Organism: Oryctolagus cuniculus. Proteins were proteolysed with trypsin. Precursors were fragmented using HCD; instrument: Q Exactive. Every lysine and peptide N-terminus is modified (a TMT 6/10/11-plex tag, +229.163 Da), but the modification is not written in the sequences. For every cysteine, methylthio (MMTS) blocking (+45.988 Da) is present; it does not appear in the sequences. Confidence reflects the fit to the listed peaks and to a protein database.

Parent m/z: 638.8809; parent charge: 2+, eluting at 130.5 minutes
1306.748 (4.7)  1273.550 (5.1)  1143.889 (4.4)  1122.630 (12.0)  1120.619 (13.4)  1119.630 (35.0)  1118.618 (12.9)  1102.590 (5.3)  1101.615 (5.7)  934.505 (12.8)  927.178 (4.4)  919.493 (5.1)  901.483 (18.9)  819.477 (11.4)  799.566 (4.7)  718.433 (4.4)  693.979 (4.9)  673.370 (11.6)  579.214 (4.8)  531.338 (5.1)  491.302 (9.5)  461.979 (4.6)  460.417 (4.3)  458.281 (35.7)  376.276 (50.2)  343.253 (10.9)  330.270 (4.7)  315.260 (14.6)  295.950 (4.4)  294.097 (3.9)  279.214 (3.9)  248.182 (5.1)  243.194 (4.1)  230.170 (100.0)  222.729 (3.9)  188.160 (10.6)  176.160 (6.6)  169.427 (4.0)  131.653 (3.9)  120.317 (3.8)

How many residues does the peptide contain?
Residues: 7.

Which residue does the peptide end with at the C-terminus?
That is lysine (K).

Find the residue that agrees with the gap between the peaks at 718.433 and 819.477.
Spacing 101.044 -> threonine (T), residue mass 101.048.

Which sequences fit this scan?
* IDTNLDK: 0.99

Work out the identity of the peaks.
[(376.276, "y1"), (491.302, "y2"), (718.433, "y4"), (819.477, "y5"), (934.505, "y6"), (343.253, "b1"), (458.281, "b2"), (673.370, "b4"), (901.483, "b6"), (315.260, "a1"), (531.338, "a3"), (230.170, "tag ion")]

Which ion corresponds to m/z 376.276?
Peak m/z 376.276 -> y1: the last residue (K), charge 1+.

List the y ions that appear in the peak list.
y1, y2, y4, y5 and y6.

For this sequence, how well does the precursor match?
theoretical_mz=638.8793; error=+2.5 ppm.